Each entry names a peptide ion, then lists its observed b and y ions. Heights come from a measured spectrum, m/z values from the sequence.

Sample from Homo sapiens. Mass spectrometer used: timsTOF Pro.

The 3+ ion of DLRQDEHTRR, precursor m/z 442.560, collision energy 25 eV
| 285.167 | 26 | y4 2+;
| 314.656 | 28 | b5 2+;
| 331.220 | 4 | y2;
| 349.688 | 28 | y5 2+;
| 385.219 | 8 | b3;
| 407.202 | 22 | y6 2+;
| 432.268 | 25 | y3;
| 447.707 | 22 | b7 2+;
| 471.231 | 57 | y7 2+;
| 498.231 | 8 | b8 2+;
| 513.278 | 36 | b4;
| 569.327 | 12 | y4;
| 576.281 | 17 | b9 2+;
| 628.305 | 100 | b5;
| 698.369 | 17 | y5;
| 757.348 | 25 | b6

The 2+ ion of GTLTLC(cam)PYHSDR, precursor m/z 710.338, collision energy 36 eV
| 272.160 | 14 | b3;
| 290.146 | 21 | y2;
| 373.208 | 80 | b4;
| 377.178 | 24 | y3;
| 486.292 | 36 | b5;
| 514.237 | 12 | y4;
| 646.323 | 16 | b6;
| 677.300 | 54 | y5;
| 774.353 | 100 | y6;
| 906.439 | 5 | b8;
| 934.384 | 35 | y7;
| 1043.498 | 18 | b9;
| 1047.468 | 50 | y8;
| 1130.530 | 10 | b10;
| 1148.515 | 32 | y9;
| 1245.557 | 5 | b11

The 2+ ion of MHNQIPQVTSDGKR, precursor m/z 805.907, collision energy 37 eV
| 269.107 | 22 | b2;
| 360.235 | 42 | y3;
| 383.150 | 54 | b3;
| 475.262 | 49 | y4;
| 511.208 | 83 | b4;
| 562.294 | 28 | y5;
| 624.292 | 100 | b5;
| 663.342 | 16 | y6;
| 762.410 | 16 | y7;
| 987.522 | 78 | y9;
| 1049.520 | 9 | b9;
| 1100.606 | 38 | y10;
| 1228.664 | 17 | y11;
| 1342.707 | 32 | y12

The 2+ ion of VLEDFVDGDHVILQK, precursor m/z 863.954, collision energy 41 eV
| 213.160 | 68 | b2;
| 275.171 | 100 | y2;
| 388.255 | 21 | y3;
| 457.229 | 21 | b4;
| 501.340 | 46 | y4;
| 600.408 | 30 | y5;
| 604.298 | 9 | b5;
| 703.366 | 18 | b6;
| 737.467 | 24 | y6;
| 818.393 | 9 | b7;
| 909.515 | 26 | y8;
| 1024.542 | 51 | y9;
| 1123.611 | 10 | y10;
| 1127.500 | 53 | b10;
| 1270.679 | 22 | y11;
| 1339.653 | 11 | b12;
| 1385.706 | 38 | y12

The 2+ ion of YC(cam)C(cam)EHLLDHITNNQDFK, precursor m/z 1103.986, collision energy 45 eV
| 294.181 | 78 | y2;
| 409.208 | 34 | y3;
| 484.132 | 43 | b3;
| 613.174 | 74 | b4;
| 750.233 | 21 | b5;
| 863.317 | 95 | b6;
| 866.400 | 17 | y7;
| 976.402 | 38 | b7;
| 1091.428 | 100 | b8;
| 1116.543 | 43 | y9;
| 1228.487 | 95 | b9;
| 1231.570 | 17 | y10;
| 1341.571 | 83 | b10;
| 1344.654 | 76 | y11;
| 1442.619 | 48 | b11

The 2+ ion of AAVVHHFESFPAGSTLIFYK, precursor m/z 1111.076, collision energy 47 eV
| 310.176 | 46 | y2;
| 457.245 | 59 | y3;
| 478.277 | 100 | b5;
| 570.329 | 14 | y4;
| 615.336 | 45 | b6;
| 762.405 | 43 | b7;
| 871.492 | 49 | y7;
| 891.447 | 21 | b8;
| 1096.604 | 29 | y10;
| 1125.548 | 72 | b10;
| 1243.672 | 67 | y11

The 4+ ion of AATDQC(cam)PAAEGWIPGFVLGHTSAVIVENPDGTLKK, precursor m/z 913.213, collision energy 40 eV
| 359.156 | 42 | b4;
| 379.724 | 44 | y7 2+;
| 388.292 | 44 | y3;
| 436.745 | 65 | y8 2+;
| 487.215 | 27 | b5;
| 489.340 | 7 | y4;
| 501.267 | 30 | y9 2+;
| 546.361 | 30 | y5;
| 550.801 | 28 | y10 2+;
| 607.343 | 24 | y11 2+;
| 647.245 | 100 | b6;
| 661.388 | 14 | y6;
| 744.298 | 18 | b7;
| 758.441 | 44 | y7;
| 786.436 | 28 | y15 2+;
| 815.335 | 21 | b8;
| 854.965 | 32 | y16 2+;
| 872.484 | 36 | y8;
| 883.476 | 7 | y17 2+;
| 886.372 | 8 | b9;
| 940.018 | 46 | y18 2+;
| 989.552 | 7 | y19 2+;
| 1001.526 | 16 | y9;
| 1015.415 | 17 | b10;
| 1072.436 | 19 | b11;
| 1091.597 | 23 | y21 2+;
| 1100.595 | 17 | y10;
| 1140.123 | 46 | y22 2+;
| 1258.516 | 15 | b12;
| 1318.216 | 30 | y25 2+;
| 1371.600 | 20 | b13;
| 1382.737 | 41 | y26 2+

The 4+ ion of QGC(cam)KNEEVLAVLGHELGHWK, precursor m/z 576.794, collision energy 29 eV
| 333.192 | 28 | y2;
| 359.153 | 30 | b6 2+;
| 423.674 | 17 | b7 2+;
| 453.733 | 5 | y7 2+;
| 470.251 | 9 | y3;
| 473.208 | 21 | b8 2+;
| 474.213 | 4 | b4;
| 482.243 | 26 | y8 2+;
| 527.273 | 9 | y4;
| 538.785 | 28 | y9 2+;
| 565.269 | 17 | b10 2+;
| 588.320 | 14 | y10 2+;
| 623.838 | 100 | y11 2+;
| 640.357 | 20 | y5;
| 680.380 | 93 | y12 2+;
| 717.298 | 12 | b6;
| 729.914 | 5 | y13 2+;
| 769.399 | 19 | y6;
| 794.436 | 19 | y14 2+;
| 832.907 | 8 | b15 2+;
| 846.341 | 27 | b7;
| 906.458 | 13 | y7;
| 945.409 | 4 | b8;
| 963.480 | 25 | y8;
| 1076.564 | 12 | y9;
| 1246.669 | 9 | y11

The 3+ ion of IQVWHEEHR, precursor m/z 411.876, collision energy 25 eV
| 242.150 | 19 | b2;
| 312.178 | 39 | y2;
| 341.218 | 3 | b3;
| 354.165 | 59 | y5 2+;
| 397.203 | 3 | b6 2+;
| 441.220 | 23 | y3;
| 447.204 | 40 | y6 2+;
| 496.738 | 21 | y7 2+;
| 560.768 | 13 | y8 2+;
| 570.263 | 61 | y4;
| 707.322 | 100 | y5;
| 893.401 | 27 | y6;
| 992.470 | 3 | y7

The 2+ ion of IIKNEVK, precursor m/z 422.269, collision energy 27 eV
| 246.181 | 24 | y2;
| 375.224 | 16 | y3;
| 469.313 | 24 | b4;
| 489.267 | 100 | y4;
| 598.356 | 19 | b5;
| 617.362 | 83 | y5;
| 730.446 | 54 | y6

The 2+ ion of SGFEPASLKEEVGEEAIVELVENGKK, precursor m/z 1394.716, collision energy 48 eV
| 446.272 | 43 | y4;
| 518.225 | 44 | b5;
| 589.262 | 20 | b6;
| 674.383 | 100 | y6;
| 787.467 | 44 | y7;
| 789.378 | 81 | b8;
| 917.473 | 19 | b9